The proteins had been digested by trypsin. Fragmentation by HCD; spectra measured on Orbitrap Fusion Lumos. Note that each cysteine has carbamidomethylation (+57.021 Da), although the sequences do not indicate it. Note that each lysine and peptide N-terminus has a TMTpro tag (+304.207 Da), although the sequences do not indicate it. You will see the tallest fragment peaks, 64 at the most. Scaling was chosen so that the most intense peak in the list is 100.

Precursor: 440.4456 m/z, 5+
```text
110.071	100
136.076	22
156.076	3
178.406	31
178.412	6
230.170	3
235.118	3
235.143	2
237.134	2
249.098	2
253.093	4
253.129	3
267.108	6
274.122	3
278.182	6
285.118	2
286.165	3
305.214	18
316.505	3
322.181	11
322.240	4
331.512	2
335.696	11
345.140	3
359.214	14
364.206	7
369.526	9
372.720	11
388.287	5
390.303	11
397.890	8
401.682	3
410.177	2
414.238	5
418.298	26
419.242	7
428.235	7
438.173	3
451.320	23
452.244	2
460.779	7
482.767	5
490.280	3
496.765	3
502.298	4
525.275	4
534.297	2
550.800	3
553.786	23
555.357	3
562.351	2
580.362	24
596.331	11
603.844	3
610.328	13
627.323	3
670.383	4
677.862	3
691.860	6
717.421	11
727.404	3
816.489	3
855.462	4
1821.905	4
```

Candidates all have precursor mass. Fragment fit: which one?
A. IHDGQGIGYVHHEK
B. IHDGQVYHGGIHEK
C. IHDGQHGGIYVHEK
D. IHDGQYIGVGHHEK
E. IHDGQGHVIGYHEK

Candidate C: IHDGQHGGIYVHEK. Looking at matched b and y ions, we get 13 for A, 13 for B, 23 for C, 14 for D and 14 for E.

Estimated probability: 0.99
Peak labels: 451.32 is y1; 580.36 is y2; 717.42 is y3; 359.21 is y3(2+); 816.49 is y4; 490.28 is y5(2+); 603.84 is y8(2+); 418.30 is b1; 555.36 is b2; 278.18 is b2(2+); 670.38 is b3; 335.70 is b3(2+); 727.40 is b4; 364.21 is b4(2+); 855.46 is b5; 428.24 is b5(2+); 496.77 is b6(2+); 331.51 is b6(3+); 525.28 is b7(2+); 553.79 is b8(2+); 369.53 is b8(3+); 610.33 is b9(2+); 691.86 is b10(2+); 562.35 is y2-H2O; 390.30 is a1; 237.13 is internal VH; 249.10 is internal HE-H2O; 253.09 is internal HD; 267.11 is internal HE; 438.17 is internal HDGQ; 110.07 is H immonium; 136.08 is Y immonium; 305.21 is whole tag